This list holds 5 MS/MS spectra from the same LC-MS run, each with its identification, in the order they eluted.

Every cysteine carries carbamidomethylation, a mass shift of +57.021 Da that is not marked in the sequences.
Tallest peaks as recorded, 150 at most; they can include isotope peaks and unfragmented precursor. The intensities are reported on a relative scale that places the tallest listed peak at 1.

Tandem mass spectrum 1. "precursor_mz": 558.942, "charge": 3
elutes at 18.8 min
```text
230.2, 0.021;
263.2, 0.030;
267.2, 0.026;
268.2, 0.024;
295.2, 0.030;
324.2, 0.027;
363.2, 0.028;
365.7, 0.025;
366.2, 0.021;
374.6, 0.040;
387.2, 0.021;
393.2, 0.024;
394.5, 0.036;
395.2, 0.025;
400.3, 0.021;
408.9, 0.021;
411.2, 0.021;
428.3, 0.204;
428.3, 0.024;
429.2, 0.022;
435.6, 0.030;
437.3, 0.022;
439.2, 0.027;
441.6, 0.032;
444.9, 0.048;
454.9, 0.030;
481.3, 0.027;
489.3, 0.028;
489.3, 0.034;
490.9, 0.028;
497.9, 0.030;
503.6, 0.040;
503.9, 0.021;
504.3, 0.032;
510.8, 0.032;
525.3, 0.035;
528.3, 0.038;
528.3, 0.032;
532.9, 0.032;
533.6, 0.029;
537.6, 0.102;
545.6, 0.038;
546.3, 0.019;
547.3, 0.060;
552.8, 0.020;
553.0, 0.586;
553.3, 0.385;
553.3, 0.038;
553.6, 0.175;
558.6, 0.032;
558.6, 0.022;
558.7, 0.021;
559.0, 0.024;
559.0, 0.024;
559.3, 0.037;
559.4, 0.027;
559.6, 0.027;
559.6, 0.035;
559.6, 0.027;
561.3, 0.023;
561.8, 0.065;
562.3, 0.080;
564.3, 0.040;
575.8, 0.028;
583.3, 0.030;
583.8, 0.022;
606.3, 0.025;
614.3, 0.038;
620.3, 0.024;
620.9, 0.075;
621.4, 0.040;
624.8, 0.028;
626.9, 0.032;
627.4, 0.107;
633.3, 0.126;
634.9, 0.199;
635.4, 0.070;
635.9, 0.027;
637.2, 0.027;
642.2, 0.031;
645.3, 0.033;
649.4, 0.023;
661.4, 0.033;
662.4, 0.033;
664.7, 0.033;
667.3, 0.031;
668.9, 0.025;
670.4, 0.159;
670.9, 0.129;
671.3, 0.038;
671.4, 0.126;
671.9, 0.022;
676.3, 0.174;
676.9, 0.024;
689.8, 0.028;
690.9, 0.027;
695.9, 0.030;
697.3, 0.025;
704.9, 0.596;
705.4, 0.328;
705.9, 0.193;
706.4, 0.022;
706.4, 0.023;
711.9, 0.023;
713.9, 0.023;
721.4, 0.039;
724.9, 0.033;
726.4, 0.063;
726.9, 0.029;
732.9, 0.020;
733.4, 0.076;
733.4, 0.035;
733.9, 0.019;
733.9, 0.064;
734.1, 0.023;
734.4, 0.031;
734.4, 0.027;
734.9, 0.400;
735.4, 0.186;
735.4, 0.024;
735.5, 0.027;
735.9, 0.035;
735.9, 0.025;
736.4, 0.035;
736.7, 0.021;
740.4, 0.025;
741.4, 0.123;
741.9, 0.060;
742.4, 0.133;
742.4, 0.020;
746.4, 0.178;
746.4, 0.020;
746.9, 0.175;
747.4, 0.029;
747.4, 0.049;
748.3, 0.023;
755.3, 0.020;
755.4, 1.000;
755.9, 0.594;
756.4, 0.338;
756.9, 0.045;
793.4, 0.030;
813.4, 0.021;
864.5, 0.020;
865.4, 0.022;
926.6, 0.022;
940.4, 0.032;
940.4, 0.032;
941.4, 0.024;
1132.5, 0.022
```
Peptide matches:
- RAEAPPLEREDSGTF | 99%
Chemical formula: C71H111N21O26; Order not fixed by the main ion series: R1-A4, P6-L7, R9-S12
Peak annotations: 267.2 -> y2, 324.2 -> y3, 940.4 -> y8, 428.3 -> b4, 525.3 -> b5, 735.4 -> b7, 864.5 -> b8, 676.3 -> b12++, 704.9 -> b13++, 755.4 -> b14++, 746.4 -> b14-H2O++, 553.0 -> precursor-H2O+++, 941.4 -> y8 13C

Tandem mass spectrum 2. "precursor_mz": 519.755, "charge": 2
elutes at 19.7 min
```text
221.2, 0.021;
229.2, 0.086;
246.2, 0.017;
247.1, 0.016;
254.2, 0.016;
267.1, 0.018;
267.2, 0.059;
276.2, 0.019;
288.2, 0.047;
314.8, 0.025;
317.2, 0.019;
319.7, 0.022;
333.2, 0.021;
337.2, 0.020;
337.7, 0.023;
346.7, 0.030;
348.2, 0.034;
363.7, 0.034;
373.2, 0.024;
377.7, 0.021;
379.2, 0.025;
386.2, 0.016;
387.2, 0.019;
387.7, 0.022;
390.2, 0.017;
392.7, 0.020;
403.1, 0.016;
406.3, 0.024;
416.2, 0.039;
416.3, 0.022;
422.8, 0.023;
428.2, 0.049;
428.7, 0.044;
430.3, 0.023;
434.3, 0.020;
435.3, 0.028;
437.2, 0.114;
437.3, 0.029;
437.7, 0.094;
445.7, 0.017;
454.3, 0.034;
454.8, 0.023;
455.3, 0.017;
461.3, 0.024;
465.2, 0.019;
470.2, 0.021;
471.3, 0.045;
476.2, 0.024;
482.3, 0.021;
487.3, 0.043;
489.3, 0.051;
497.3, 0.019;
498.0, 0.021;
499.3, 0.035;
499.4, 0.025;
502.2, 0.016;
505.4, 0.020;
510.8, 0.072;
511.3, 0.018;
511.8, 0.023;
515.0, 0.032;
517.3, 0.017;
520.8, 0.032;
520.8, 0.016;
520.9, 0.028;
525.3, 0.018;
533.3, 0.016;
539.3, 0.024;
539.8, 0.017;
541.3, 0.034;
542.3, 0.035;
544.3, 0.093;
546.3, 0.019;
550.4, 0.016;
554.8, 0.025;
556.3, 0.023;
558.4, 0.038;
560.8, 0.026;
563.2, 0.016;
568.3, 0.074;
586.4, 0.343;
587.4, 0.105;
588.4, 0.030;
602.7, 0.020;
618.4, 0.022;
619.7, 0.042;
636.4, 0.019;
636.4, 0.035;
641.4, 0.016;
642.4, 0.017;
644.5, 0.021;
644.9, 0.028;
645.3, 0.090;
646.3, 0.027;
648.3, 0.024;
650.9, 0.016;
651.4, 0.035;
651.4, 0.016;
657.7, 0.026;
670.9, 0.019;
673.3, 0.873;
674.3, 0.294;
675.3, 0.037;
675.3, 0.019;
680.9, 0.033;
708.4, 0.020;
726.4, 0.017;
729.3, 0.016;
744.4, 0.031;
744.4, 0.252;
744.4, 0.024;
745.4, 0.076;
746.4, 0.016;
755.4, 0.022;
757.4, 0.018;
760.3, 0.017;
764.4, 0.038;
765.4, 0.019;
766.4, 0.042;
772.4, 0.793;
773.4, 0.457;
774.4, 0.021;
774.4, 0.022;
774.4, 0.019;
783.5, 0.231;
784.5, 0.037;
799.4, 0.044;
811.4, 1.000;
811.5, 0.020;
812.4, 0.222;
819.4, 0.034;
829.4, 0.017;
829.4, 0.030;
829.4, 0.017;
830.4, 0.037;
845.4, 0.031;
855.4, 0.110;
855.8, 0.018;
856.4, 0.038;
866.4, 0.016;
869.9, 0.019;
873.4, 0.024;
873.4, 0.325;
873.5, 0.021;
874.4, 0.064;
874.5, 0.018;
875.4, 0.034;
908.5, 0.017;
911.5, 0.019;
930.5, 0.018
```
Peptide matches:
- MRQAGEVTF | 99%
Chemical formula: C44H71N13O14S; Order not fixed by the main ion series: M1-R2
Peak annotations: 267.2 -> y2, 288.2 -> b2, 416.2 -> b3, 487.3 -> b4, 544.3 -> b5, 673.3 -> b6, 772.4 -> b7, 873.4 -> b8, 437.2 -> b8++, 348.2 -> y3-H2O, 470.2 -> b4-NH3, 755.4 -> b7-NH3, 855.4 -> b8-H2O, 645.3 -> a6, 744.4 -> a7, 674.3 -> b6 13C, 773.4 -> b7 13C

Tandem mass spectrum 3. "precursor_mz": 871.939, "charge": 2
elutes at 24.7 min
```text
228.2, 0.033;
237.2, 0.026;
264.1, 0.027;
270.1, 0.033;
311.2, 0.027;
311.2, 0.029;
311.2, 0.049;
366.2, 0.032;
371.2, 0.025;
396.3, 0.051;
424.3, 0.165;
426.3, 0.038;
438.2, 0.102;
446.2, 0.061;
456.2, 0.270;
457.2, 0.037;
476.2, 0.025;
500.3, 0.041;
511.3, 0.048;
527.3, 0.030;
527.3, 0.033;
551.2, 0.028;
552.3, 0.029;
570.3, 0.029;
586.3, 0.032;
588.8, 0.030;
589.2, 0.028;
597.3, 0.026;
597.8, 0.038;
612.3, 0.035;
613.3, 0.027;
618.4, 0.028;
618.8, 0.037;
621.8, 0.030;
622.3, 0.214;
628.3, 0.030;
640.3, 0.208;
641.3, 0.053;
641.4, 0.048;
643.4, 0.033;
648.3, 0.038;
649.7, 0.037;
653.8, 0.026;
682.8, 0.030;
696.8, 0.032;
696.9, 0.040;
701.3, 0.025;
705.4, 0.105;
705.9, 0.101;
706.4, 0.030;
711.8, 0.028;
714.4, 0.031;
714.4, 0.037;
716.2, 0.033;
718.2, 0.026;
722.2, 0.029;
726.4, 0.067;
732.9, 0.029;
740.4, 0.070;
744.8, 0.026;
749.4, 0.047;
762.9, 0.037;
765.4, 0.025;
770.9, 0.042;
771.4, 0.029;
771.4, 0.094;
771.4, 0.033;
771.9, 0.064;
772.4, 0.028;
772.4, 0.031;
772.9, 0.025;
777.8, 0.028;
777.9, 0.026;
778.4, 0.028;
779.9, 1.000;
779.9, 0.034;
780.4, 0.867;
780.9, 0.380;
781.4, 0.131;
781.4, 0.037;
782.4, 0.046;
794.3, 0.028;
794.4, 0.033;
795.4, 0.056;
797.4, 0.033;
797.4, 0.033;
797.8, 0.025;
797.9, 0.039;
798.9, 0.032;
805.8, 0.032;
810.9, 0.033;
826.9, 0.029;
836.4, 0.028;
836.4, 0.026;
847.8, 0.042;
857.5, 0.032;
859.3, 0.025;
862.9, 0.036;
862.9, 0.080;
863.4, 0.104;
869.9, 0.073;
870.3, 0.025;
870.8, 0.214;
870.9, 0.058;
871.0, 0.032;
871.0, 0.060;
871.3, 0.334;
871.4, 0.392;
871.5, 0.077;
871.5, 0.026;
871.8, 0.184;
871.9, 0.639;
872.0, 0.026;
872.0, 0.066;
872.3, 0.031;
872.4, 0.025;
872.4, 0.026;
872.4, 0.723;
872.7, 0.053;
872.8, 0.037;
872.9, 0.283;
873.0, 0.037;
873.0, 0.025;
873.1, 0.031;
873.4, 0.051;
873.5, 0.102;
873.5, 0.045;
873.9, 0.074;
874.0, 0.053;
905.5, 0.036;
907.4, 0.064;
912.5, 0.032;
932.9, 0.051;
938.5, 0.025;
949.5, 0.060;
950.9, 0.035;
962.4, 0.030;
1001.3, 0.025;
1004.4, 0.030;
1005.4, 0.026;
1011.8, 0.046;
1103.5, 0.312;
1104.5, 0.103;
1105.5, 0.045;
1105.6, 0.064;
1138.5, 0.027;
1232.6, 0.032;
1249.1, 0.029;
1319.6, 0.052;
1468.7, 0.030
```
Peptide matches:
- ALPAASEPVIRSSAENM | 99%
Chemical formula: C73H123N21O26S; Order not fixed by the main ion series: A1-L2, P3-A5, P8-V9, R11-S12, S13-M17
Peak annotations: 551.2 -> y5, 794.4 -> y7, 907.4 -> y8, 1103.5 -> y10, 1232.6 -> y11, 1319.6 -> y12, 779.9 -> y15++, 424.3 -> b5, 511.3 -> b6, 640.3 -> b7, 949.5 -> b10, 622.3 -> b7-H2O, 396.3 -> a5, 612.3 -> a7, 862.9 -> precursor-H2O++, 641.3 -> b7 13C, 1104.5 -> y10 13C

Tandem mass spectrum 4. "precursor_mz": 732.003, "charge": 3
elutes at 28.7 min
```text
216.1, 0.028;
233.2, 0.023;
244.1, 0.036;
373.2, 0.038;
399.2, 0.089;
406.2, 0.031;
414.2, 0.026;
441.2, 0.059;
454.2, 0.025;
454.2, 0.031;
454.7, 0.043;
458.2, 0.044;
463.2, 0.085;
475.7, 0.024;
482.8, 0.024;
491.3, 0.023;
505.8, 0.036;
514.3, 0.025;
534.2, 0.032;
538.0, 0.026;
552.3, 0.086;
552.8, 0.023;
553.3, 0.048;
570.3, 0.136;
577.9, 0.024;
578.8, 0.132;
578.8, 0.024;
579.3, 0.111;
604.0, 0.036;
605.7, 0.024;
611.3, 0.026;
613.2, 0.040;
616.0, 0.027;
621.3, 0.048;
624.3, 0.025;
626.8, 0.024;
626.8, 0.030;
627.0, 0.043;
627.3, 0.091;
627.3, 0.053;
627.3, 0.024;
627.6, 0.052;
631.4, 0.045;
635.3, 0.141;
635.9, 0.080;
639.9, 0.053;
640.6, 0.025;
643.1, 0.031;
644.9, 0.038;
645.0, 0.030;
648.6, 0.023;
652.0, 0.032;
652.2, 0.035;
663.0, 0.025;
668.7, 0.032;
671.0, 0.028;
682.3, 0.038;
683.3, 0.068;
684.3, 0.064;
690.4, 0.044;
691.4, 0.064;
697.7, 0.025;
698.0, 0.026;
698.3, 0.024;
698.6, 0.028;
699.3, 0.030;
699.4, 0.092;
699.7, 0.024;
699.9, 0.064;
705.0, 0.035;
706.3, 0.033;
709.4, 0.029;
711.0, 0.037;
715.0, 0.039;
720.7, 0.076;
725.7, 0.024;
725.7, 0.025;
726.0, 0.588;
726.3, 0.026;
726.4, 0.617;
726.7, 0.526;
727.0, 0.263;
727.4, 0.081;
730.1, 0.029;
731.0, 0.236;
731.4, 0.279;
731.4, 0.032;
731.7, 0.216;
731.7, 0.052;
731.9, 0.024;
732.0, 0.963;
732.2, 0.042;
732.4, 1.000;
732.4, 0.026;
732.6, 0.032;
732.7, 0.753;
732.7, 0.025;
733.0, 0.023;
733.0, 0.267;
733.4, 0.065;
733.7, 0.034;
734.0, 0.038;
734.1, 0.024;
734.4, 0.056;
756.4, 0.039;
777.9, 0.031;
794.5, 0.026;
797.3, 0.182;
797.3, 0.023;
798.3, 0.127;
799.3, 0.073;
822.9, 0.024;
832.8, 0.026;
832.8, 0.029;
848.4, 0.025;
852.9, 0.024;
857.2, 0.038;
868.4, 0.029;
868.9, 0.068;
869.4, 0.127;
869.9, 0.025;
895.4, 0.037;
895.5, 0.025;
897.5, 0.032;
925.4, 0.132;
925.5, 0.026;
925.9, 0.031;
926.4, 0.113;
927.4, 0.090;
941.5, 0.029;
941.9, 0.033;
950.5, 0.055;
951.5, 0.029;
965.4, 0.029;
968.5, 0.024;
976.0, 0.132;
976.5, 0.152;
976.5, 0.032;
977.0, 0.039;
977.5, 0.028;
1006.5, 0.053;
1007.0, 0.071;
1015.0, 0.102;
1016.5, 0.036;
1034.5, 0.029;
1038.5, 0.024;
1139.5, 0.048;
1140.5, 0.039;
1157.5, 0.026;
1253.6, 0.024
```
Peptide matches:
- QDTIGRLQDEIQNMKEEM[Oxidation] | 90%
Chemical formula: C88H148N26O35S2; Order not fixed by the main ion series: Q1-D2, T3-I4, G5-E10, K15-E16
Peak annotations: 552.3 -> y4, 683.3 -> y5, 797.3 -> y6, 399.2 -> y6++, 925.4 -> y7, 463.2 -> y7++, 1038.5 -> y8, 868.9 -> y14++, 976.5 -> y16++, 244.1 -> b2, 458.2 -> b4, 578.8 -> b10++, 635.3 -> b11++, 699.4 -> b12++, 950.5 -> b16++, 1015.0 -> b17++, 441.2 -> b4-NH3, 726.4 -> precursor-H2O+++

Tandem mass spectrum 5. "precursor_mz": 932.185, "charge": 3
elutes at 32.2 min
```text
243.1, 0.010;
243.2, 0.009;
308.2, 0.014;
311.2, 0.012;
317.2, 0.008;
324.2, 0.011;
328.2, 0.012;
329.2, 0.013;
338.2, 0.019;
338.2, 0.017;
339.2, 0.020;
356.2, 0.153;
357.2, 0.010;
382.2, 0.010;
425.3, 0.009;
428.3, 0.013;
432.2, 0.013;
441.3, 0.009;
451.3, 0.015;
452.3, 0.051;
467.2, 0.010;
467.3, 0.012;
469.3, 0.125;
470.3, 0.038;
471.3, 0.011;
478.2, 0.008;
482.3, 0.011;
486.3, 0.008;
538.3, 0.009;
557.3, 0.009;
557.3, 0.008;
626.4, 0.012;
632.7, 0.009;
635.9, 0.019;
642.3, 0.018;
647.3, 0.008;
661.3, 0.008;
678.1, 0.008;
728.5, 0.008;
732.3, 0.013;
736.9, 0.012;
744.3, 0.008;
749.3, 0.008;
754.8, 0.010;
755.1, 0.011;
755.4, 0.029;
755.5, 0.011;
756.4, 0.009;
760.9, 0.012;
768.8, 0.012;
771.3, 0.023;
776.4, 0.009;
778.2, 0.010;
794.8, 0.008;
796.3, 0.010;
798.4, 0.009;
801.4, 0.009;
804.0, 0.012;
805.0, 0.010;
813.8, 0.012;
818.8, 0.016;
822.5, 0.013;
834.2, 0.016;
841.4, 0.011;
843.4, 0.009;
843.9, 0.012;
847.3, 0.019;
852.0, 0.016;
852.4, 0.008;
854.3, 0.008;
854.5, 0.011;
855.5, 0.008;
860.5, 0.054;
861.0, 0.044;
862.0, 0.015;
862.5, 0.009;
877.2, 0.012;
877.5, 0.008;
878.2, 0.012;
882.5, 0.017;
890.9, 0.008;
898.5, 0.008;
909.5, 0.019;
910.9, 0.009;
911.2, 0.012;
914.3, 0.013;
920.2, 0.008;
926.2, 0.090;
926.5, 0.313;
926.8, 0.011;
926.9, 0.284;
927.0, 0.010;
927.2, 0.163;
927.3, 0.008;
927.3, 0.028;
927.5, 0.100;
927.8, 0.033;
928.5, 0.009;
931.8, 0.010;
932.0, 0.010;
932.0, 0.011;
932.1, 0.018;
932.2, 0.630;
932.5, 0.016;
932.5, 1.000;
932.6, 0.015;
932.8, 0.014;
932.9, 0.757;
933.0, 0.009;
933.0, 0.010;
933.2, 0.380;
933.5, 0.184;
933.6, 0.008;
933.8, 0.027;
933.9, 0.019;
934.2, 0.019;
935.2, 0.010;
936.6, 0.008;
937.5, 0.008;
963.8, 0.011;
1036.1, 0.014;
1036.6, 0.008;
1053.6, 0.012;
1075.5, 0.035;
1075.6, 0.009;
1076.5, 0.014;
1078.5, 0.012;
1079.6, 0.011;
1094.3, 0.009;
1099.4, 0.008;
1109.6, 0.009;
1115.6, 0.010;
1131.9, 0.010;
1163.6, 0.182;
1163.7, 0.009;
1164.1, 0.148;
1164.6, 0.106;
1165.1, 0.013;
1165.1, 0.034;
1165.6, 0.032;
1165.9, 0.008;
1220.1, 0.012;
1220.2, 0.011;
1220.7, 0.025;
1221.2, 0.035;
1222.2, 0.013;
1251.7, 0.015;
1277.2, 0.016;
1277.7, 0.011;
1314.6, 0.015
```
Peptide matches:
- QNIIPASTGAAKAVGKVIPELNGKLTGM[Oxidation] | 98%
Chemical formula: C122H212N34O38S; Order not fixed by the main ion series: Q1-N2, P5-G9, A10-I18, P19-L25, T26-M28
Peak annotations: 324.2 -> y3, 1075.5 -> y10, 1163.6 -> y24++, 1220.7 -> y25++, 243.1 -> b2, 356.2 -> b3, 469.3 -> b4, 882.5 -> b9, 860.5 -> b18++, 452.3 -> b4-NH3, 926.5 -> precursor-H2O+++, 357.2 -> b3 13C, 470.3 -> b4 13C

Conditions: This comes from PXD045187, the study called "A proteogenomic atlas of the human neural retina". Sample organism: Homo sapiens. Proteogenomic atlas of the healthy human neural retina, combining long-read RNA sequencing, whole-genome sequencing and shotgun proteomics to find novel transcript and protein isoforms. Neural retina from three donors without visual impairment was digested with several proteases to maximise coverage and searched against a custom database of predicted novel open reading frames. Conditions of this sample: material: neural retina; clinical group: healthy (no visual impairment). Digestion protease: chymotrypsin. The peptides were measured on timsTOF Pro 2. Fragments were measured at unit resolution, so match them within 0.5 m/z.